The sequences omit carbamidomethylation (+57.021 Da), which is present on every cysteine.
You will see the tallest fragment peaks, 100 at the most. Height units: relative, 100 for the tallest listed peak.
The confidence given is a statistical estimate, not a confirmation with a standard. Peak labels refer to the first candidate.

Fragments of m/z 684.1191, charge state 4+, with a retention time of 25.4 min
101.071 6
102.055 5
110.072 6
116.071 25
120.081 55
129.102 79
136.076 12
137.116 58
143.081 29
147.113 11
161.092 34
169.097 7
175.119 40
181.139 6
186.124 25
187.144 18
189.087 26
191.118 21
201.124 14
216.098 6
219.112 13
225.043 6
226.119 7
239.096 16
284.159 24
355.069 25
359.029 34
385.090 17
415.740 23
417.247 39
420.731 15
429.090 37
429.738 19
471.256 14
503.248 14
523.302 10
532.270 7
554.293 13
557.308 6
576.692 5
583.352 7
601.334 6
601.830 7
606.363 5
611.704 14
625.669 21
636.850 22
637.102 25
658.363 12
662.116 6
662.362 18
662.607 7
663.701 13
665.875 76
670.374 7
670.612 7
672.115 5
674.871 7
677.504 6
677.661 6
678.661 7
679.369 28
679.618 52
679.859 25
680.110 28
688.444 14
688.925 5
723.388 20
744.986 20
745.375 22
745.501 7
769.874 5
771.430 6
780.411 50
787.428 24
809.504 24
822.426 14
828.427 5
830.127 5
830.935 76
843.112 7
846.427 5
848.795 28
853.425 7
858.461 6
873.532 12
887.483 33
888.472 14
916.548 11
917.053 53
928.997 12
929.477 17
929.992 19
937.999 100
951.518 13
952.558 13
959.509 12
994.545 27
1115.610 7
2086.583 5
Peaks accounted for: 175.119 [y1 +R]; 417.247 [y3 +IE]; 532.270 [y4 +D]; 601.830 [y10²⁺]; 665.875 [y11²⁺ +K]; 723.388 [y12²⁺ +D]; 780.411 [y13²⁺ +N]; 830.935 [y14²⁺ +T]; 554.293 [y14³⁺]; 887.483 [y15²⁺ +I]; 937.999 [y16²⁺ +T]; 625.669 [y16³⁺]; 994.545 [y17²⁺ +I]; 1115.610 [y19²⁺ +NK]; 848.795 [y22³⁺ +GKE]; 636.850 [y22⁴⁺]; 189.087 [b2 +ST]; 503.248 [b5 +GKE]; 745.375 [b7 +NK]; 858.461 [b8 +I]; 429.738 [b8²⁺]; 959.509 [b9 +T]; 822.426 [y14-NH3²⁺]; 929.477 [y16-NH3²⁺]; 420.731 [b8-H2O²⁺]; 471.256 [b9-H2O²⁺]; 161.092 [a2]; 679.369 [parent-H2O⁴⁺]; 679.618 [parent-NH3⁴⁺]; 186.124 [internal GK]; 201.124 [internal LS]; 216.098 [internal TN]; 102.055 [E immonium]; 637.102 [y22⁴⁺ 13C]
Putative peptide: STGKENKITITNDKGRLSKEDIER with an M+1 precursor [90%]
Modifications: none
Explained intensity: 47%
Bond coverage: 13 of 23
Neutral mass: 2732.447 Da (M+1 peak)
Stretches of unproven order: S1-T2, G3-E5, N6-K7, G15-E20, I22-E23

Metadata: The analysed material came from Homo sapiens. Sample details: strain: MCF-7; material: cell lysate; method: SILAC, Q Exactive; silac pair: MCF-7 vs MCF-7 control. The proteins underwent trypsin digestion. Fragmentation type: HCD.